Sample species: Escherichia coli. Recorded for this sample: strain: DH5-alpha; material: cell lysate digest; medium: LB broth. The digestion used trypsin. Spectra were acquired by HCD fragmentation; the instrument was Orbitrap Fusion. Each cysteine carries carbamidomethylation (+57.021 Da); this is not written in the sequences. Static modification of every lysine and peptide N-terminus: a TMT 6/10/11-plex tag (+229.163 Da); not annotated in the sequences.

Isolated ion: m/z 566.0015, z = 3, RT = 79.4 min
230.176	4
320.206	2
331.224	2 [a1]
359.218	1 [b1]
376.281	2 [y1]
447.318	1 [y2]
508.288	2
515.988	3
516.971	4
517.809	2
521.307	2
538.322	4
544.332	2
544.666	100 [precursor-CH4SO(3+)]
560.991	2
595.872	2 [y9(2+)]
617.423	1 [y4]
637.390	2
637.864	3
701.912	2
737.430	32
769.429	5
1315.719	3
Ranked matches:
1) EM[+15.9949]LPVLEAVAK, carrying a sodium ion in place of a proton (+21.982 Da) at an undetermined site [possible]